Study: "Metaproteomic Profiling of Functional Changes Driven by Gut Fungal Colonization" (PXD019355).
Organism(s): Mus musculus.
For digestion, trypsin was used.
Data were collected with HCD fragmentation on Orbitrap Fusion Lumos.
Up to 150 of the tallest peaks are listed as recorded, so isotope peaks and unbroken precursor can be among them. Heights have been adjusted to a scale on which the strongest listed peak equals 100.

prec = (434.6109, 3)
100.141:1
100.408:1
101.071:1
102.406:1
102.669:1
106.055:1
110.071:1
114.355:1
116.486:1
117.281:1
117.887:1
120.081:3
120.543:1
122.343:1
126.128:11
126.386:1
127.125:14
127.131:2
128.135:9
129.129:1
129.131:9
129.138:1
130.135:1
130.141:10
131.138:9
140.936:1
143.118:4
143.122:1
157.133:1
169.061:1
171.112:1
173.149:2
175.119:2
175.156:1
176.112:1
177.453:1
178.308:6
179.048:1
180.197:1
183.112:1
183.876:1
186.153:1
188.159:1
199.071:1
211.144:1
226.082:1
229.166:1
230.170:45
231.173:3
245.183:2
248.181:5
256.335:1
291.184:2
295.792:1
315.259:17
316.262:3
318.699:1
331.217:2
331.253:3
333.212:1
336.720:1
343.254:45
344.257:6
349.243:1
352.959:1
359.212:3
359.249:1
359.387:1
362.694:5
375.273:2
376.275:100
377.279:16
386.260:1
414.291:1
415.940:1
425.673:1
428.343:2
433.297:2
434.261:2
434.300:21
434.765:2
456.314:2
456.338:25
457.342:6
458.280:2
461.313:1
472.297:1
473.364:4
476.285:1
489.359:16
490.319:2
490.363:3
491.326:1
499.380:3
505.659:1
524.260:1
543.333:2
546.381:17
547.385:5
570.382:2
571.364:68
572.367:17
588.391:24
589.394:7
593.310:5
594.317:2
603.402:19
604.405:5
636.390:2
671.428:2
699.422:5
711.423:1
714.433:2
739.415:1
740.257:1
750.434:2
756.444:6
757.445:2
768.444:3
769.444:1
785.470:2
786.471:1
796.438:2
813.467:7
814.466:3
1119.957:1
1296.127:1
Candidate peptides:
1) [TMT6plex]-ILDQGGLK[TMT6plex] [high]
Elemental formula: C53[13C]8H106N12[15N]2O16; Mass error: -0.9 ppm; Explained intensity: 74%; Bond coverage: 7 of 7; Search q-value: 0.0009; Source protein: Villin-1 (Vil1, Q62468); Position in protein: 287-294; Taxon: Mus musculus; Observed mass: 1300.811 Da; Residues whose order the peaks leave open: none
Explained peaks:
- 376.275: y1
- 571.364: b3
- 343.254: b1
- 230.170: whole tag
- 456.338: b2
- 603.402: y4
- 572.367: b3 isotope
- 546.381: y3
- 315.259: a1
- 489.359: y2
- 377.279: y1 isotope
- 127.125: reporter ion
- 126.128: reporter ion
- 130.141: reporter ion
- 129.131: reporter ion
- 131.138: reporter ion
- 128.135: reporter ion
- 813.467: b6
- 756.444: b5
- 457.342: b2 isotope
- 344.257: b1 isotope
- 604.405: y4 isotope
- 699.422: b4
- 547.385: y3 isotope
- 143.118: internal-GL-CO
- 490.363: y2 isotope
- 231.173: whole tag isotope
- 316.262: a1 isotope
- 814.466: b6 isotope
- 757.445: b5 isotope
- 785.470: a6
- 428.343: a2
- 127.131: reporter ion
- 714.433: y5-NH3
- 671.428: a4
- 796.438: b6-NH3
- 245.183: y2^2+
- 786.471: a6 isotope
- 359.249: y1-NH3
- 739.415: b5-NH3
- 171.112: internal-GL
- 101.071: imm(Q)
- 130.135: reporter ion
- 129.138: reporter ion
- 129.129: reporter ion